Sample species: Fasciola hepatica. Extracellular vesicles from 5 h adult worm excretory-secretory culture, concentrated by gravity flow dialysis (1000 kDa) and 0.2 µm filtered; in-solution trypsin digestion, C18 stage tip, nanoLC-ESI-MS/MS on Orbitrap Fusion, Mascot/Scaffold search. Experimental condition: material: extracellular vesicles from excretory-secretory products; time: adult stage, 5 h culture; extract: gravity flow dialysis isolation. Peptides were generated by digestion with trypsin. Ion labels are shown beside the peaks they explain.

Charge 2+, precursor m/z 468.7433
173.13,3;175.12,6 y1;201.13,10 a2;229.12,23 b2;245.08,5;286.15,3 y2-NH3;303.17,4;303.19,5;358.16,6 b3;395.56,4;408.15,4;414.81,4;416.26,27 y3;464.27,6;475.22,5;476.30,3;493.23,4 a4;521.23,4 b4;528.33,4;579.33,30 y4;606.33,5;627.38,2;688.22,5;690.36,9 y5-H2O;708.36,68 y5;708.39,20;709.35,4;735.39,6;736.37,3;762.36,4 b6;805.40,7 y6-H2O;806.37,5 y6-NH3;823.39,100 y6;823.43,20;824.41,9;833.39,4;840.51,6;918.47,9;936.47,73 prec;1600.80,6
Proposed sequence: IDEYLQR
ID confidence: 99%
Also possible: -
PTMs: none
Formula: C41H65N11O14
Calculated mass: 935.4712 Da
Precursor error: +0.9 ppm
Matched intensity: 72%
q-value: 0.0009
Protein match: Synaptobrevin YKT6-B (D915_007742, A0A4E0R377)
Location: 123-129
Species: Fasciola hepatica
Measured neutral mass: 935.472 Da
Order not shown by the fragments: L5-Q6